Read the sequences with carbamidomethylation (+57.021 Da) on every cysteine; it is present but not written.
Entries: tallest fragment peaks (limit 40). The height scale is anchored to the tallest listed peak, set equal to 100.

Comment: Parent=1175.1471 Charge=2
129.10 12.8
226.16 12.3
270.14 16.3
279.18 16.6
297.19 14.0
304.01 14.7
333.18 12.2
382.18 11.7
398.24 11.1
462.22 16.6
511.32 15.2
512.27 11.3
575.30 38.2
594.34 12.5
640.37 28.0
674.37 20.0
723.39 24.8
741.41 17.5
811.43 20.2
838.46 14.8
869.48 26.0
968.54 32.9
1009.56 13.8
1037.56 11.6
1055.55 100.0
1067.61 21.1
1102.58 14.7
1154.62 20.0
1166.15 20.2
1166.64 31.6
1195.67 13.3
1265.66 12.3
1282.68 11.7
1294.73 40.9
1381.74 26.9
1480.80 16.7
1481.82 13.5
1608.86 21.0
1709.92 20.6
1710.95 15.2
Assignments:
333.18	y3 +GEK
462.22	y4 +E
575.30	y5 +L
674.37	y6 +V
811.43	y7 +H
1055.55	y9 +PF
1154.62	y10 +V
1282.68	y11 +Q
1381.74	y12 +V
1480.80	y13 +V
1608.86	y15 +GA
1709.92	y16 +T
226.16	b2 +KP
297.19	b3 +A
398.24	b4 +T
511.32	b5 +L
640.37	b6 +E
741.41	b7 +T
869.48	b9 +GA
968.54	b10 +V
1067.61	b11 +V
1195.67	b12 +Q
1294.73	b13 +V
838.46	b16^2 +PFH
1037.56	b20^2
129.10	y1-H2O
1265.66	y11-NH3
1102.58	y21-NH3^2
279.18	b3-H2O
1166.15	precursor-H2O^2
1166.64	precursor-NH3^2
270.14	int(PAT)
382.18	int(PFH)
594.34	int(PFHVL)
723.39	int(PFHVLE)
Best hit: KPATLETGAVVQVPFHVLEGEK (very high)
Modified residues: none
Elemental formula: C107H173N27O32
Precursor mass error: +2.4 ppm
Bonds covered: 17 of 21
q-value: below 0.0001
Protein match: Elongation factor P (efp, A0AAI8MLU7)
Residues: 151-172
Neutral mass: 2348.280 Da
Residues the ladder does not order: K1-P2, G8-A9, P14-F15, E21-K22

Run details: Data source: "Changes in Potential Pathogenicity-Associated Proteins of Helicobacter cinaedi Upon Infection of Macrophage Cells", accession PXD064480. The sample was prepared from Helicobacter cinaedi CCUG 18818 = ATCC BAA-847. Recorded for this sample: strain: ATCC BAA-847. Proteins were proteolysed with trypsin. Analysis was carried out on Q Exactive HF.